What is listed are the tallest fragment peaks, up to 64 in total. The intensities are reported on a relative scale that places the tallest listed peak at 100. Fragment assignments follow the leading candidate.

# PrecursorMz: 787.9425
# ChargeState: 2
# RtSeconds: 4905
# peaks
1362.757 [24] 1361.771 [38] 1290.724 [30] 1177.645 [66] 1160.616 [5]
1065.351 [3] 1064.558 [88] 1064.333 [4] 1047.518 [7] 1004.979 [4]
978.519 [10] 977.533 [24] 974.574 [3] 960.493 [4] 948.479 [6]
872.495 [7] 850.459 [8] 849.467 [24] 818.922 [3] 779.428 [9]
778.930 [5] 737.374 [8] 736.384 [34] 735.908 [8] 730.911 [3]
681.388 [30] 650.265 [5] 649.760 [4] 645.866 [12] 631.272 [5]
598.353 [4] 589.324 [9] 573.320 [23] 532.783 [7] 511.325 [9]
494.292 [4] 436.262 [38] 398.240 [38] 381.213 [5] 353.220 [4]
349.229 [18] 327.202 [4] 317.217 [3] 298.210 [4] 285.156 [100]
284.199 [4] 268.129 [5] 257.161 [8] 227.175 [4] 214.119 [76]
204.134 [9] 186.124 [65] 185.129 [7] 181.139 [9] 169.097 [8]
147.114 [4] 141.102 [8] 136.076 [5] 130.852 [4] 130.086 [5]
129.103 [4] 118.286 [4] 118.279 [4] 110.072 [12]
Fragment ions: 285.156 (b3), 1064.558 (y9), 214.119 (b2), 1177.645 (y10), 186.124 (a2), 1361.771 (y12), 398.240 (b4), 436.262 (y4), 736.384 (y6), 1290.724 (y11), 681.388 (y12(2+)), 977.533 (y8), 849.467 (y7), 573.320 (y5), 349.229 (y3), 110.072 (Imm-H), 645.866 (y11(2+)), 181.139 (y1), 511.325 (b5), 589.324 (y10(2+)), 779.428 (prec-NH3(2+)), 169.097 (internal PA), 141.102 (internal PA-CO), 257.161 (a3), 532.783 (y9(2+)), 185.129 (internal AL), 136.076 (Imm-Y), 268.129 (b3-NH3), 381.213 (b4-NH3), 778.930 (prec-H2O(2+)), 1160.616 (y10-NH3), 284.199 (internal VAL), 227.175 (internal LL), 598.353 (b6), 960.493 (y8-NH3), 494.292 (b5-NH3)
Interpretation: NVALLSQLYHSPAR(+6)
Probability correct: 99%
Other possibilities: n/a
PTMs: a heavy SILAC label on R14
Elemental formula: C64[13C]6H113N21O20
Calculated monoisotopic mass: 1573.8672 Da
Precursor error: +2.1 ppm
Backbone bonds with an ion: 11 of 13
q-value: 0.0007
Measured neutral mass: 1573.870 Da

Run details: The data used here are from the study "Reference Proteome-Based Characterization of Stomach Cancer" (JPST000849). Sample origin: Homo sapiens. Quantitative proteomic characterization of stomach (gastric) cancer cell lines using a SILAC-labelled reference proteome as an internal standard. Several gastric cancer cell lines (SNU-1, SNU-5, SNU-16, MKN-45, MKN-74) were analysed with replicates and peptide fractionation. Sample conditions: strain: SNU-1; material: cells; health: stomach cancer; fraction: fraction 7. The proteins underwent trypsin digestion. The peptide ions were fragmented by HCD; the mass spectrometer was Q Exactive.